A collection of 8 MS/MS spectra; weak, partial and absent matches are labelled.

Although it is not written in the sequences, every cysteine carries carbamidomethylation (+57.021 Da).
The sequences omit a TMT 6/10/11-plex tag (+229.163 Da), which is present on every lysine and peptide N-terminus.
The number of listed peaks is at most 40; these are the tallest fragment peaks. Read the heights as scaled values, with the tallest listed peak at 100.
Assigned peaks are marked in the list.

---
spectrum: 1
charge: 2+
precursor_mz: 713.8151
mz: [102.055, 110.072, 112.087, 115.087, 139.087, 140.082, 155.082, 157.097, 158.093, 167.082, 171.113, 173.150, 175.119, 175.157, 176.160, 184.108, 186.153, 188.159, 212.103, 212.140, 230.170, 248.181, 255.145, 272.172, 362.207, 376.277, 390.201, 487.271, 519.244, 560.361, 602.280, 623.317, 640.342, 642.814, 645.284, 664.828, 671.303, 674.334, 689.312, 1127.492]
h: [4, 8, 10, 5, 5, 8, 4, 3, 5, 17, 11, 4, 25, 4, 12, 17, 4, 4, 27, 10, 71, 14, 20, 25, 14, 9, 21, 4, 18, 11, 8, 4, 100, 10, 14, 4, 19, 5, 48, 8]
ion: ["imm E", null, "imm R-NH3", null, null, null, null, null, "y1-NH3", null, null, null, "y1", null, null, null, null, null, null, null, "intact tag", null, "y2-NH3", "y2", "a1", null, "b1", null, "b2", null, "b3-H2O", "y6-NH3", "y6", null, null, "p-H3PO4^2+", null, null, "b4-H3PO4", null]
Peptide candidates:
- CETS[Phospho]PPSSPR | 85%
- CET[Phospho]SPPSSPR | 15%
Too few site-determining ions to place the modification firmly.
Mods: phosphorylation on S4 | Mass error: -0.4 ppm

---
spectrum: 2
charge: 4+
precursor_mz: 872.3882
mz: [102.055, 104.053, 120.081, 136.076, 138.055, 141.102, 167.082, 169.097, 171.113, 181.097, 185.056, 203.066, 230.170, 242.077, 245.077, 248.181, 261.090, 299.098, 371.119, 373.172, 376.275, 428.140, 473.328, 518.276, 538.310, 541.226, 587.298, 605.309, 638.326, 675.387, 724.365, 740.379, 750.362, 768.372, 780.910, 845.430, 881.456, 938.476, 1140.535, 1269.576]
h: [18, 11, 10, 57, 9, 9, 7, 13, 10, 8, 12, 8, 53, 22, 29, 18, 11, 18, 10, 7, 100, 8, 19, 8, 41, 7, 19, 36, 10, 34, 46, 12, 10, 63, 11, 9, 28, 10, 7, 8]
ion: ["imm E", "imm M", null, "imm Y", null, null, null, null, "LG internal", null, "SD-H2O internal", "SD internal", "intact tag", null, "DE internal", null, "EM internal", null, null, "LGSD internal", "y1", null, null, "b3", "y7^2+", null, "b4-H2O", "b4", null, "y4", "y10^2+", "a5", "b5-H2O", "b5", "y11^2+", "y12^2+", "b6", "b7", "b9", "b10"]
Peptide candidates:
- SNSSYLGSDEMGS[Phospho]GDELPCDMRIPSDK via the M+1 peak | 95%
Mods: phosphorylation on S13

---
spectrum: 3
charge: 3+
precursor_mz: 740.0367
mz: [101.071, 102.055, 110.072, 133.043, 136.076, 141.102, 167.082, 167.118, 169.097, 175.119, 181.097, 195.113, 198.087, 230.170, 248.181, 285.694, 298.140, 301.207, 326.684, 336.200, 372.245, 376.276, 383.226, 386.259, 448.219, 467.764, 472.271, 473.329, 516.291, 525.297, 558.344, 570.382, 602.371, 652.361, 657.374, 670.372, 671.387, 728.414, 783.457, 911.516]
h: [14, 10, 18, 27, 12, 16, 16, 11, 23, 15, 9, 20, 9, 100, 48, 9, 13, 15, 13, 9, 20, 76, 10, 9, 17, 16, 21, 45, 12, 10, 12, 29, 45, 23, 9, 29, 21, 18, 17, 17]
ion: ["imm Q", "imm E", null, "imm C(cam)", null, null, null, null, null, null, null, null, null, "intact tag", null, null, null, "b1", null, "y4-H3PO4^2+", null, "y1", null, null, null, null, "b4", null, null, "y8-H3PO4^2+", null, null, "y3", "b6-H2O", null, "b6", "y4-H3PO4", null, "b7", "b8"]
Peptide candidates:
- AGGGPTLQCPPPSS[Phospho]PEK | 95%
Mods: phosphorylation on S14 | Mass error: -1.1 ppm

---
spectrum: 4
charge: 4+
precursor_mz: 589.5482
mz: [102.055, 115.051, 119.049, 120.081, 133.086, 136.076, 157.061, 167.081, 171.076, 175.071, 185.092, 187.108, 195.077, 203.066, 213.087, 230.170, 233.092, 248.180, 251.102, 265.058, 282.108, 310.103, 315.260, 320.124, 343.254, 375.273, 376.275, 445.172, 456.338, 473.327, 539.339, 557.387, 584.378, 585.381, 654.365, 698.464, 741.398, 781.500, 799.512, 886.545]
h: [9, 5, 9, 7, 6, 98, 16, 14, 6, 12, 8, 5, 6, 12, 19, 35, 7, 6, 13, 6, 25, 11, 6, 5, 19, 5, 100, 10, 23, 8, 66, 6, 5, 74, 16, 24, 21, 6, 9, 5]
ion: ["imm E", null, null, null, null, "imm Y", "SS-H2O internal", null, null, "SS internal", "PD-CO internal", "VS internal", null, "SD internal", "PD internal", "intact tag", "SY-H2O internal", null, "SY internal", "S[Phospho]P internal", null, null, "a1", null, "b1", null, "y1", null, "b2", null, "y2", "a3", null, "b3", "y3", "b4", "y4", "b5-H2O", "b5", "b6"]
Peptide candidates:
- LLELTSSYS[Phospho]PDVSDYK | 70%
- LLELTSS[Phospho]YSPDVSDYK | 20%
Too few site-determining ions to place the modification firmly.

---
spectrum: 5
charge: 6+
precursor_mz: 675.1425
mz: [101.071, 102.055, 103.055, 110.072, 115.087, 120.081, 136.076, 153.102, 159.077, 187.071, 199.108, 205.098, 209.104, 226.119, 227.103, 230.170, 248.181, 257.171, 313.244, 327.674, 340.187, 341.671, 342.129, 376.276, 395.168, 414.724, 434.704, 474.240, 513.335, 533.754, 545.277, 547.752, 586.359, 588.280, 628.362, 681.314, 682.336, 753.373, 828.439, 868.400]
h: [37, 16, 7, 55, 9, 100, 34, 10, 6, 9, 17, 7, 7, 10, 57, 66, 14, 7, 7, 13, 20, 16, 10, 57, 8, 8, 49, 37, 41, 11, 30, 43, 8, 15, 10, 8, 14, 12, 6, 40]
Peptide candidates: no peptide assigned

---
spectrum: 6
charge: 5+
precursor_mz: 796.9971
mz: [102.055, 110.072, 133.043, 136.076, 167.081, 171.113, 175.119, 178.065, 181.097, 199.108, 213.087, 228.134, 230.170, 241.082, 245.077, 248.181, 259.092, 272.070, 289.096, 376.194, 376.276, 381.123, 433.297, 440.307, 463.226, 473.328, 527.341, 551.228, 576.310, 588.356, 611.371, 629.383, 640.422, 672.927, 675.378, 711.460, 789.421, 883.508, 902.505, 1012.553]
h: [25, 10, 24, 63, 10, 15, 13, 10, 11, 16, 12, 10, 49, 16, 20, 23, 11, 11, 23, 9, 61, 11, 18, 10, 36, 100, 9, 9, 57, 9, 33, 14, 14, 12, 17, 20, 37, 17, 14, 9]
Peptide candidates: unassigned

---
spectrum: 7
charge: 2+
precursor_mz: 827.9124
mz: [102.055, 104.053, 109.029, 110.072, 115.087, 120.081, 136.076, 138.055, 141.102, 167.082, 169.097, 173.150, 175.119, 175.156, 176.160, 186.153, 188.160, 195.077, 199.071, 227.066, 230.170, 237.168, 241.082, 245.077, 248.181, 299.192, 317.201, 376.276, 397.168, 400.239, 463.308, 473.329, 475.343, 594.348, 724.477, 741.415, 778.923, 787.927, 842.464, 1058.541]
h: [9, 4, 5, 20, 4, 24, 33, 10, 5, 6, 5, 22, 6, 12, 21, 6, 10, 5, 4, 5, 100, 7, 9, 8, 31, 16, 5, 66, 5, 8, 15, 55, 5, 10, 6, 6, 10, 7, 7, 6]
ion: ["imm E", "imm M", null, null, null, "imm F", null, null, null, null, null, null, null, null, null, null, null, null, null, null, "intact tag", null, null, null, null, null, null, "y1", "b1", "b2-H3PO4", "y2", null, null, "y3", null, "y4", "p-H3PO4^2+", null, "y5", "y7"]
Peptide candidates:
- S[Phospho]TVSETFMSK | 90%
- ST[Phospho]VSETFMSK | 10%
Too few site-determining ions to place the modification firmly.
Mods: phosphorylation on S1 | Mass error: +0.7 ppm

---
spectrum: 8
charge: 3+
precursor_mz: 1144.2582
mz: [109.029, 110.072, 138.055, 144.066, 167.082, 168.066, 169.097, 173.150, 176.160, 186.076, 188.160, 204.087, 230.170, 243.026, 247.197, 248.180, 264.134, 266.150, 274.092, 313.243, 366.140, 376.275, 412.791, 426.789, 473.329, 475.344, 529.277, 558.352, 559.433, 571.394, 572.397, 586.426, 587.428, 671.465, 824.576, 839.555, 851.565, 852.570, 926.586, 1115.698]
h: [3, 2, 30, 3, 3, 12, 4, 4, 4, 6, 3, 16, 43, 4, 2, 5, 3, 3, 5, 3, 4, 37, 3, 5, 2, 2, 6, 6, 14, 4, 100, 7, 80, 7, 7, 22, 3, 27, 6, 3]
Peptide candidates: unassigned

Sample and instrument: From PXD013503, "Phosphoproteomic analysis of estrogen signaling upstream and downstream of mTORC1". Organism: Homo sapiens. The study examines how estrogen signaling in breast cancer cells acts upstream and downstream of mTORC1 by comparing phosphoproteomes of cells treated with estrogen alone or with estrogen plus the mTOR inhibitor rapamycin. The samples were TMT-labelled and pooled, and each run holds all conditions mixed. The instrument used was Q Exactive.